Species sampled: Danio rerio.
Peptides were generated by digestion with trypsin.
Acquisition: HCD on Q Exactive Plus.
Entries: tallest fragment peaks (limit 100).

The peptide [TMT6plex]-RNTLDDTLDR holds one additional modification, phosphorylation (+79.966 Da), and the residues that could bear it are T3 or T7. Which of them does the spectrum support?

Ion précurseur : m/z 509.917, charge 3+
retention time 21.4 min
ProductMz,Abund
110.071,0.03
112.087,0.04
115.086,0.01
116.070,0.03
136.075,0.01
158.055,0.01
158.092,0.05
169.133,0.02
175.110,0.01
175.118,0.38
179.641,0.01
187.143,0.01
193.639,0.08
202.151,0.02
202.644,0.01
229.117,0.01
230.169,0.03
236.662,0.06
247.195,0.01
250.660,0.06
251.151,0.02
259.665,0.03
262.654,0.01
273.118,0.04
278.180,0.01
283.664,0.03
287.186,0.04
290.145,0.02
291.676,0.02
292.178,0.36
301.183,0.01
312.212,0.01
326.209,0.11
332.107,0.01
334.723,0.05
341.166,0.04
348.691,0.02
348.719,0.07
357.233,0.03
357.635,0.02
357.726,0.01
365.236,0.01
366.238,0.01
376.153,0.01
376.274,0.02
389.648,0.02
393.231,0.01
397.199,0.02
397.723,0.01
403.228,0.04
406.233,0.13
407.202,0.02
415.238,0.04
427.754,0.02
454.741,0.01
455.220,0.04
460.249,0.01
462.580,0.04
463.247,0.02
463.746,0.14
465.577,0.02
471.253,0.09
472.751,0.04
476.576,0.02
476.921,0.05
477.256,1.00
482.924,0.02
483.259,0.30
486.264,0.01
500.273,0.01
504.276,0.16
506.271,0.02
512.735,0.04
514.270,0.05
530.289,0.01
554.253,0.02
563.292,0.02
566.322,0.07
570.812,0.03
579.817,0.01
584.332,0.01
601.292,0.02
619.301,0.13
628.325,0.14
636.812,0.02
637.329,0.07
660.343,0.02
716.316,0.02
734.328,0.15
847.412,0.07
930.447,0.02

Ion(s) y4 at 504.276, y5 at 619.301 and y6 at 734.328: match for T3, no match for T7. Site: T3. Peptide: [TMT6plex]-RNT[Phospho]LDDTLDR.

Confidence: 99%
Marked peaks: {"175.118": "y1", "290.145": "y2", "403.228": "y3", "504.276": "y4", "619.301": "y5", "734.328": "y6", "847.412": "y7", "193.639": "b1++", "250.660": "b2++", "341.166": "b3++", "455.220": "b5++", "512.735": "b6++", "158.092": "y1-NH3", "273.118": "y2-NH3", "486.264": "y4-H2O", "601.292": "y5-H2O", "716.316": "y6-H2O", "930.447": "y8-H3PO4", "292.178": "b3-H3PO4++", "348.719": "b4-H3PO4++", "406.233": "b5-H3PO4++", "463.746": "b6-H3PO4++", "514.270": "b7-H3PO4++", "554.253": "b7-H2O++", "570.812": "b8-H3PO4++", "628.325": "b9-H3PO4++", "477.256": "precursor-H3PO4+++", "229.117": "internal LD", "332.107": "internal DDT", "112.087": "imm(R-NH3)", "230.169": "tag ion"}